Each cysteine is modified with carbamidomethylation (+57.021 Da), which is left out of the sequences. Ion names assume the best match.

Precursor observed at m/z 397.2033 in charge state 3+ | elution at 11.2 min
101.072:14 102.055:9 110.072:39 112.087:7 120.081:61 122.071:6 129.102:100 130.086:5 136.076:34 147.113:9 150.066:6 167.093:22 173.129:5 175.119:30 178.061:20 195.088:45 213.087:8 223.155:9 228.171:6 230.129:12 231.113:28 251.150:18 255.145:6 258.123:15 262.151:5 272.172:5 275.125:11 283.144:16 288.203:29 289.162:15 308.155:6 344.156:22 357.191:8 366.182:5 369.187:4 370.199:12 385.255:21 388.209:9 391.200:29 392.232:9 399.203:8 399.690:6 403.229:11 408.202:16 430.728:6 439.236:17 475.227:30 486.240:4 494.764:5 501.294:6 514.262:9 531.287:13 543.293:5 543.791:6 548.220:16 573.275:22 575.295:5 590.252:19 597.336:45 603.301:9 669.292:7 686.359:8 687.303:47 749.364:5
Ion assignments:
  175.119 y1 +R
  289.162 y2 +N
  475.227 y4 +GE
  590.252 y5 +D
  687.303 y6 +P
  344.156 y6^2
  408.202 y7^2 +K
  669.292 y6-H2O
  399.203 y7-H2O^2
  399.690 y7-NH3^2
  258.123 b2-H2O
  357.191 b3-H2O
  101.072 a1
  391.200 prec-H2O^3
  102.055 Imm-E
  112.087 Imm-R-NH3
  120.081 Imm-F
Candidates, best first:
1) QFVKPDGENR [firm]
PTMs: none
Monoisotopic mass: 1188.5887 Da
Bonds covered: 6 of 9
Protein match: Coiled-coil domain-containing protein 146 (CCDC146, Q8IYE0)
Location: 730-739
Taxon: Homo sapiens
Measured neutral mass: 1188.588 Da

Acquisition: Organism: Homo sapiens. Conditions of this sample: material: ejaculated spermatozoa. The digest was prepared with trypsin. Fragmentation was done with HCD.